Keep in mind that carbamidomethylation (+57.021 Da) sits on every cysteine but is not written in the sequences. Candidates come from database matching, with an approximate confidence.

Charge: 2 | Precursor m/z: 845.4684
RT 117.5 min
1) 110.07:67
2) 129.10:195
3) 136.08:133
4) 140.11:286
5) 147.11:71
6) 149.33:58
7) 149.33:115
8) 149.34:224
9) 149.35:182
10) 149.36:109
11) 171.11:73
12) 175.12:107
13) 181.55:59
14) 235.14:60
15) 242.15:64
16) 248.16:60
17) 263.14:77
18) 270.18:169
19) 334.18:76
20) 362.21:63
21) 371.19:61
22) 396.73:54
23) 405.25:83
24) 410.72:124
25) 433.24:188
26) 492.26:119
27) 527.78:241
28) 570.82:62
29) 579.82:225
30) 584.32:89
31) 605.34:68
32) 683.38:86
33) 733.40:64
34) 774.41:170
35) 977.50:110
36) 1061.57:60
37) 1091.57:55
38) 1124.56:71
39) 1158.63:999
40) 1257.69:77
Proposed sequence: VAVYVPGSK[Propionyl]GAPSFVR 85%
PTMs: propionylation on K9; Share of listed intensity explained: 49%; Protein match: Eukaryotic translation initiation factor 2A (EIF2A, Q9BY44); Residues: 184-199; Protein's organism: Homo sapiens; Measured neutral mass: 1688.922 Da
Peak annotations: y1 175.12; y5 605.34; y7 733.40; y10 1061.57; y11 1158.63; y11(2+) 579.82; y12 1257.69; b2 171.11; b3 270.18; b4 433.24; a4 405.25; VY-28 internal 235.14; K[Propionyl]G internal 242.15; VY internal 263.14; AVY internal 334.18; VYV internal 362.21; imm. Y 136.08

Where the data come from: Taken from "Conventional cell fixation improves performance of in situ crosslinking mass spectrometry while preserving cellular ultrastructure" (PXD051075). Species listed for the study: Escherichia coli and Homo sapiens. Sample conditions: strain: A549; material: cells; treatment: 4% formaldehyde fixation; dose: 1 mM labeling reagent; time: 30 min labeling; medium: Ham's F-12K with 10% FBS. Digestion protease: trypsin. Instrument used: Orbitrap Eclipse. Fragmentation used: HCD.